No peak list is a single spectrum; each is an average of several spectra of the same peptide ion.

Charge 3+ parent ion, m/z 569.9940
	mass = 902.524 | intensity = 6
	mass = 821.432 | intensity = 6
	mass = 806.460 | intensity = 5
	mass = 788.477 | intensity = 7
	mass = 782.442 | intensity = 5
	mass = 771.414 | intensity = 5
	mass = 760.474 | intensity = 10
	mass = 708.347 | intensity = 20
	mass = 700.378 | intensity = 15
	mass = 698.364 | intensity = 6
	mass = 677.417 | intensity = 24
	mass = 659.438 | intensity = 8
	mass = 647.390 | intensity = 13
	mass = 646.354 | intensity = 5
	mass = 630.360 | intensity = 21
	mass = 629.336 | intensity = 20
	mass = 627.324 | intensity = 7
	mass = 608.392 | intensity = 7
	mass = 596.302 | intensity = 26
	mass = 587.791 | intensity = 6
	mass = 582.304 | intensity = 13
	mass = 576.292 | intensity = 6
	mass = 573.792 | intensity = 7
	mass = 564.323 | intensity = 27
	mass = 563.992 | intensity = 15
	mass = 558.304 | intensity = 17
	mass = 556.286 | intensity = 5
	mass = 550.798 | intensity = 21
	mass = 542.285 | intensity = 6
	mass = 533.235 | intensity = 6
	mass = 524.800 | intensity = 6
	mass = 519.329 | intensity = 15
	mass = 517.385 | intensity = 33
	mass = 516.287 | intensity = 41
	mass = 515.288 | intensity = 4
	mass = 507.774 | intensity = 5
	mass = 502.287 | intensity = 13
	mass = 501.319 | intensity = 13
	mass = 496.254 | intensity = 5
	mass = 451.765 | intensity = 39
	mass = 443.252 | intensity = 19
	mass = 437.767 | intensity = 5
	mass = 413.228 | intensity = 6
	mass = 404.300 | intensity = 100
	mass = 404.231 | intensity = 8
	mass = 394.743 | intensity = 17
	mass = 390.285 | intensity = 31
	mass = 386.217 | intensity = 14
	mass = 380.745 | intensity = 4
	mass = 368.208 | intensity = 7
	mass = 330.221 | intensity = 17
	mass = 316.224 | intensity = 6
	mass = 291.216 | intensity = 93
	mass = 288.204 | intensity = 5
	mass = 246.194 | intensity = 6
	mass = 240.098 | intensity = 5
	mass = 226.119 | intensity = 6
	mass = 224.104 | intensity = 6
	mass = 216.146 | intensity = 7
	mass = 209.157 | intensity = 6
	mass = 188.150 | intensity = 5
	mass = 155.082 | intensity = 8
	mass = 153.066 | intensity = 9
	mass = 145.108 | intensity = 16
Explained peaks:
ion	m/z
whole tag	145.11
b1^2+	209.16
y1	291.22
b3^2+	330.22
b4^2+	394.74
y2	404.30
b5-NH3^2+	443.25
b5^2+	451.77
b6-NH3^2+	507.77
b6^2+	516.29
y3	517.39
precursor-H2O^3+	563.99
precursor-NH3^3+	564.32
b7-NH3^2+	587.79
b7^2+	596.30
b3	659.44
y4	677.42
b9-H2O^2+	700.38
a4	760.47
b4	788.48
y5	806.46
b5	902.52
Sequence: (itraq4)-K(itraq4)LEENEC(cam)ILK(itraq4) (prob. 0.99)
Modified residues: an iTRAQ 4-plex tag on the N-terminus, an iTRAQ 4-plex tag on K1, carbamidomethylation on C7 and an iTRAQ 4-plex tag on K10
Molecular formula: C66[13C]9H130N17[15N]3O22S
Calculated mass: 1706.9602 Da
Bond coverage: 8 of 9
Residues whose order the peaks leave open: L2-E3

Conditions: Species: Plasmodium falciparum. The peptide ions were fragmented by HCD.